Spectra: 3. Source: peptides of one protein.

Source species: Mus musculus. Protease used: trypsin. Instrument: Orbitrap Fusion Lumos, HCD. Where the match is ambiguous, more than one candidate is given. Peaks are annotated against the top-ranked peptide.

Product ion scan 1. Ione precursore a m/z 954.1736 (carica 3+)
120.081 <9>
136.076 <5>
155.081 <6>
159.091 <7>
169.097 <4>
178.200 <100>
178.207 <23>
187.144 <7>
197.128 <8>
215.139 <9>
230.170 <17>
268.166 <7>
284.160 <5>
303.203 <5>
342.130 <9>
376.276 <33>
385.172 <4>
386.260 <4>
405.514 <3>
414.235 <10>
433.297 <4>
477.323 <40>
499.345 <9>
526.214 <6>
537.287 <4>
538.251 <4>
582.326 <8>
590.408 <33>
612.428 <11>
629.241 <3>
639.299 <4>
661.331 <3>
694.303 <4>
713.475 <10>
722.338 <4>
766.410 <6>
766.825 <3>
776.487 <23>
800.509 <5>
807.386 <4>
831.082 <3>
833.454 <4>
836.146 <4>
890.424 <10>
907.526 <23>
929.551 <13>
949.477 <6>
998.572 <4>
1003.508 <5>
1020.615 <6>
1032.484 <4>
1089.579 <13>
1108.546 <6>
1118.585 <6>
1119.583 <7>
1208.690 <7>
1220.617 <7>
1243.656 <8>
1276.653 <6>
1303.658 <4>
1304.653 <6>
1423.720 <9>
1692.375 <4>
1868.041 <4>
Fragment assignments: 159.091 is immonium W; 187.144 is a2; 197.128 is b2-H2O; 215.139 is b2; 230.170 is whole tag; 268.166 is b3-H2O; 342.130 is internal-PED; 376.276 is y1; 414.235 is b4; 477.323 is y2; 526.214 is internal-PSPED; 582.326 is b6; 590.408 is y3; 639.299 is internal-PSPEDL; 766.410 is b8; 776.487 is y4; 907.526 is y5; 1020.615 is y6; 1208.690 is y8; 1220.617 is b12; 1303.658 is b13-H2O; 1304.653 is b13-H2O 13C
Match: LTAQPAPSPEDLTLSMSTIMWLTK(+229.16) [near certain, 99%]

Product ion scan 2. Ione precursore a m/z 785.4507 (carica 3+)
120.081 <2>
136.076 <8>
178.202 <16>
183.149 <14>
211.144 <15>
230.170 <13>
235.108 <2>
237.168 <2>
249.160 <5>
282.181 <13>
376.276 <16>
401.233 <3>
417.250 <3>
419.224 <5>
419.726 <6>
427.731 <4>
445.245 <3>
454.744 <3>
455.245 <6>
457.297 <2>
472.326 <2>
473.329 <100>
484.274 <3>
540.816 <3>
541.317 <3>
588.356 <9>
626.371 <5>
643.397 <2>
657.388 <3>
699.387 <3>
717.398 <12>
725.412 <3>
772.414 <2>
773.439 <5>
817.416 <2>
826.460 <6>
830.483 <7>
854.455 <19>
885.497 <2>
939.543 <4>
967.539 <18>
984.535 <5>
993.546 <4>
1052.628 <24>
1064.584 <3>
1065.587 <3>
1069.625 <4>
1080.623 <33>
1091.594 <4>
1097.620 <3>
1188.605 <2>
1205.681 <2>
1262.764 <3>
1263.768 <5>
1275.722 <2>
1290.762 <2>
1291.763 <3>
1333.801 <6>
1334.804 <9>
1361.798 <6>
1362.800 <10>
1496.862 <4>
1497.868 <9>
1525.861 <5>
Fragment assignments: 136.076 is immonium Y; 183.149 is internal-PL-CO; 211.144 is internal-PL; 230.170 is whole tag; 235.108 is internal-AY; 237.168 is y2^2; 282.181 is internal-PLA; 376.276 is y1; 401.233 is b3; 427.731 is b7^2; 445.245 is internal-PLAY; 473.329 is y2; 484.274 is b8^2; 540.816 is b9^2; 541.317 is b9^2 13C; 588.356 is y3; 699.387 is y4-H2O; 717.398 is y4; 725.412 is b6; 826.460 is a7; 830.483 is y5; 854.455 is b7; 939.543 is a8; 967.539 is b8; 993.546 is y6; 1052.628 is a9; 1064.584 is y7; 1065.587 is y7 13C; 1080.623 is b9; 1262.764 is a11; 1263.768 is a11 13C; 1290.762 is b11; 1333.801 is a12; 1361.798 is b12; 1362.800 is b12 13C
Match: MLRPLNELLPLAYIEDPK(+229.16) [near certain, 99%]

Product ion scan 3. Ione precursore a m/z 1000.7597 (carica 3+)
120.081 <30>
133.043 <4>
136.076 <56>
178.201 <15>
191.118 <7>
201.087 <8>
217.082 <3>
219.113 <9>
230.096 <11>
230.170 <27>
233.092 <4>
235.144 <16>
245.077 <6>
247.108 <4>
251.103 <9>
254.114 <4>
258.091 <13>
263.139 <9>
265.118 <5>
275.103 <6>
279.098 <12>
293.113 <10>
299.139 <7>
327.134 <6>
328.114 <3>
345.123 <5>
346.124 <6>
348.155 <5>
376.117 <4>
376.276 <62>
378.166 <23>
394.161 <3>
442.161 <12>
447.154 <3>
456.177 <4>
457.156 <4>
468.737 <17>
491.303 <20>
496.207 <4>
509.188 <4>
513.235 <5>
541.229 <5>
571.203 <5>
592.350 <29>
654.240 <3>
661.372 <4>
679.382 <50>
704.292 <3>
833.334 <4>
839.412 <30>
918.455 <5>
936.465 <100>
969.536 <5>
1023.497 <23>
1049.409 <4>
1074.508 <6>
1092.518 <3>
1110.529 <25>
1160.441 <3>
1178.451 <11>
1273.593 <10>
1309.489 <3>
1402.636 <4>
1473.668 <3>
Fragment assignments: 120.081 is immonium F; 133.043 is immonium C(cam); 136.076 is immonium Y; 191.118 is internal-AF-CO; 201.087 is internal-AE; 217.082 is internal-TD; 219.113 is internal-AF; 230.096 is internal-PC(+57.02)-CO; 230.170 is whole tag; 233.092 is internal-YS-H2O; 235.144 is a2; 245.077 is internal-DE; 251.103 is internal-YS; 258.091 is internal-PC(+57.02); 263.139 is b2; 265.118 is internal-YE-CO; 275.103 is internal-YE-H2O; 279.098 is internal-YD; 293.113 is internal-YE; 299.139 is internal-YY-CO; 327.134 is internal-YY; 328.114 is internal-ETD-H2O; 345.123 is internal-SPC(+57.02); 346.124 is internal-ETD; 348.155 is internal-FAE; 376.117 is internal-DEM; 376.276 is y1; 378.166 is b3; 394.161 is internal-YET; 442.161 is internal-YDY; 447.154 is internal-DEMA; 456.177 is internal-YYE; 468.737 is y6^2; 491.303 is y2; 509.188 is internal-YETD; 513.235 is a4; 541.229 is b4; 571.203 is internal-DYYE; 592.350 is y3; 661.372 is y4-H2O; 679.382 is y4; 704.292 is b5; 833.334 is b6; 839.412 is y5; 918.455 is y6-H2O; 936.465 is y6; 1023.497 is y7; 1049.409 is b8; 1092.518 is y8-H2O; 1110.529 is y8; 1160.441 is b9-H2O; 1178.451 is b9; 1273.593 is y9; 1309.489 is b10; 1402.636 is y10; 1473.668 is y11
Match: VYDYYETDEMAFAEYSSPC(+57.02)STDK(+229.16) [near certain, 99%]

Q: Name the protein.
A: Murinoglobulin-1 (Mug1, P28665).

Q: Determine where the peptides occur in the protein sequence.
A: MLRPLNELLPLAYIEDPK (154-171), LTAQPAPSPEDLTLSMSTIMWLTK (1219-1242), VYDYYETDEMAFAEYSSPCSTDK (1451-1473).

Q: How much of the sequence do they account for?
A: The sequence coverage is 65 of 1476 residues, equal to 4%.